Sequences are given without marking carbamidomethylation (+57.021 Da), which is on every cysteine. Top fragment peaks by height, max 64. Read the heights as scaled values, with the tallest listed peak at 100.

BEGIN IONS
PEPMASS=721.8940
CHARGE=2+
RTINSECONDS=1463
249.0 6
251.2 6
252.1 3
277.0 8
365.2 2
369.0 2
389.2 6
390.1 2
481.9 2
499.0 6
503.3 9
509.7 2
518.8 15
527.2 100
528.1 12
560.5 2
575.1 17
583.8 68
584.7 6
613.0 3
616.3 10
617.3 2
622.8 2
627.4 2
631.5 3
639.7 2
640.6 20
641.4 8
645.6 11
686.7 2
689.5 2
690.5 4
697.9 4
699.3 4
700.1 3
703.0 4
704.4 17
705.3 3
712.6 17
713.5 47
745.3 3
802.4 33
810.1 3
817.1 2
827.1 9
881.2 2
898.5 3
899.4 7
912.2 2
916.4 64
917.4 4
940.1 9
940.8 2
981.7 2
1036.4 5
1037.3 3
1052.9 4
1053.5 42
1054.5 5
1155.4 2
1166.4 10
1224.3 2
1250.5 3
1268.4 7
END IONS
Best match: YLIHNGEINTIR
Chance of being right: 99%
PTMs: none; Chemical formula: C64H103N19O19; Cleavages seen: 11 of 11; Protein match: Glutamate synthase (NADH) large subunit (C8U37_10539, A0A2T5IMV9); Protein positions: 252-263; Precursor neutral mass: 1441.773 Da; Order not shown by the fragments: none
What each peak is:
m/z 389.2: y3
m/z 503.3: y4
m/z 616.3: y5
m/z 745.3: y6
m/z 802.4: y7
m/z 916.4: y8
m/z 1053.5: y9
m/z 1166.4: y10
m/z 583.8: y10^2+
m/z 640.6: y11^2+
m/z 277.0: b2
m/z 527.2: b4
m/z 827.1: b7
m/z 940.1: b8
m/z 1155.4: b10
m/z 1268.4: b11
m/z 898.5: y8-H2O
m/z 899.4: y8-NH3
m/z 1250.5: b11-H2O
m/z 249.0: a2
m/z 575.1: y10-H2O^2+ or y10-NH3^2+
m/z 712.6: parent-H2O^2+
m/z 528.1: b4 13C
m/z 617.3: y5 13C
m/z 917.4: y8 13C

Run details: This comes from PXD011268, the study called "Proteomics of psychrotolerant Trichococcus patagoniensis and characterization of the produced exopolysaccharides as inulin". The sample material stems from Trichococcus patagoniensis. Conditions of this sample: strain: DSM 18806T; material: cells; treatment: growth at 30 °C; extract: French press lysate, in-gel tryptic digest; fraction: gel slice a. Proteins were cut into peptides with trypsin. The spectra come from LTQ Orbitrap, and fragmentation was by CID. Low-resolution MS/MS; allow 0.5 m/z on fragment masses.